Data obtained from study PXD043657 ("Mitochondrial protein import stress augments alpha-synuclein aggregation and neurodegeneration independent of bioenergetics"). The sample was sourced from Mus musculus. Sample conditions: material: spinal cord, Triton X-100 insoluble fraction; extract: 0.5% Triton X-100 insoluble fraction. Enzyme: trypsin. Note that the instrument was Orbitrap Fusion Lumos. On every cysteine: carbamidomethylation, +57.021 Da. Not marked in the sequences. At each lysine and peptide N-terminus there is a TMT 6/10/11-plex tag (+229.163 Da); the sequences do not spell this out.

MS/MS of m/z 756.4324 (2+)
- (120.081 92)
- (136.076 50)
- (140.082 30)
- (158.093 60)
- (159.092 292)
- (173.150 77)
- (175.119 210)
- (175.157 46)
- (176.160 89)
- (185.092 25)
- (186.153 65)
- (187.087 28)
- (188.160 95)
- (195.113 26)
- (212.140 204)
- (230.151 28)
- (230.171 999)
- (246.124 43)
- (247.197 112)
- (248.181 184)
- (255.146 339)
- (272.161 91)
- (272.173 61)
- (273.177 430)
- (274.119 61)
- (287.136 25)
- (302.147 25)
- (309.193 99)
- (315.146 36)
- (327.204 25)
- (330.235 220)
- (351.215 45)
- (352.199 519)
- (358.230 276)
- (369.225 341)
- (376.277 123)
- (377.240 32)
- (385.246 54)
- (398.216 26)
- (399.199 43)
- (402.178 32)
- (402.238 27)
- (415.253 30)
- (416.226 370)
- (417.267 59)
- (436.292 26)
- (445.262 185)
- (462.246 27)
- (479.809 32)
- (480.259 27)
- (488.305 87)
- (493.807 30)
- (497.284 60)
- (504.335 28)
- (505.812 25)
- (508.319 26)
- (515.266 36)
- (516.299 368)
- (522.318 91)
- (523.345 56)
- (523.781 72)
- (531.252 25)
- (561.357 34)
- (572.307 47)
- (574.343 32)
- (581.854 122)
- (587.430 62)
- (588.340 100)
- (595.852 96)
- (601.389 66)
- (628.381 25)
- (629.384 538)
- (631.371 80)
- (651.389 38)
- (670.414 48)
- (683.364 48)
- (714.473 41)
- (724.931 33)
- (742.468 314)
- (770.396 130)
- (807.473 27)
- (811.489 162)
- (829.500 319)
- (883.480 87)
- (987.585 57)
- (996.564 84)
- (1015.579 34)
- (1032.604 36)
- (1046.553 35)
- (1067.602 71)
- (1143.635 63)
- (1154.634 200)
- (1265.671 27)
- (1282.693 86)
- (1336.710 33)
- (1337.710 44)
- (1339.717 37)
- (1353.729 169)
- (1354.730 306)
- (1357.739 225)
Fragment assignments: y1 +R (175.119), y2 +P (272.173), y3 +P (369.225), y4 +Q (497.284), y5 +W (683.364), y6 +S (770.396), y7 +I (883.480), y8 +L (996.564), y9 +A (1067.602), y10 +S (1154.634), b1 +Q (358.230), b2 +S (445.262), b3 +A (516.299), b4 +L (629.384), b5 +I (742.468), b6 +S (829.500), b7 +W (1015.579), b8 +Q (1143.635), y1-17 (158.093), y2-17 (255.146), y3-18 (351.215), y3-17 (352.199), y4-17 (480.259), b6-18 (811.489), a1 (330.235), a2 (417.267), a3 (488.305), a4 (601.389), a5 (714.473), a7 (987.585), PP internal (195.113), SW-28 internal (246.124), SAL internal (272.161), SW internal (274.119), WQ internal (315.146), SALI internal (385.246), SWQ internal (402.178), ISWQ internal (515.266), imm(W) (159.092), whole tag (230.171)
Best match: QSALISWQPPR, very strong
Modified residues: only the fixed ones; Molecular formula: C66[13C]4H111N18[15N]O18; Error: +2.9 ppm; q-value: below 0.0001; Source protein: Tenascin-R (Tnr, Q8BYI9); Position in protein: 1055-1065; Neutral mass: 1510.850 Da; Order taken from the database: none